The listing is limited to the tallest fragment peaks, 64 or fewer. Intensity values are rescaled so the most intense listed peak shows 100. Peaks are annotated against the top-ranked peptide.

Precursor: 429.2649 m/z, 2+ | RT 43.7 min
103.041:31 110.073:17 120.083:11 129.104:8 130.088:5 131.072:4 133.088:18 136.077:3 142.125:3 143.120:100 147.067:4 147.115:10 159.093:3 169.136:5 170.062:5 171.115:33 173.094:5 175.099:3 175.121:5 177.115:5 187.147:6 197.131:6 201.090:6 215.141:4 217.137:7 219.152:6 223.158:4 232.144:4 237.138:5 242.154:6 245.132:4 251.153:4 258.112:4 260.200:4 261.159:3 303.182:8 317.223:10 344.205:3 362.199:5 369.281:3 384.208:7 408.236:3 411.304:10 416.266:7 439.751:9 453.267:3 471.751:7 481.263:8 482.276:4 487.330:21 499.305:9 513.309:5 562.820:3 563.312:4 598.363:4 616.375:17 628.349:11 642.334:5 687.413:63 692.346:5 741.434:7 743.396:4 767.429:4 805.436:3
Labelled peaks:
mz,ion
147.115,y1
260.200,y2
317.223,y3
487.330,y5
616.375,y6
687.413,y7
171.115,b2
242.154,b3
129.104,y1-18
130.088,y1-17
598.363,y6-18
143.120,a2
173.094,int AE-28
201.090,int AE
258.112,int AEG
Leading candidate: GLAEGLGIK, more likely than not; alternatively GIAEGLGIK, less likely
Further peaks fit a co-eluting peptide: PFVHIEM(+15.99)LAGR, 3+, precursor 429.24. Ions: y1 175.121, y2 232.144, b2 245.132, y3 303.182, y4 416.266, b4 481.263, y6 692.346, y7 805.436

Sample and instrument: Conditions of this sample: material: bacterial cells; medium: meat simulation medium; time: exponential growth phase. Cleavage enzyme: trypsin. These are HCD spectra acquired on Q Exactive HF-X.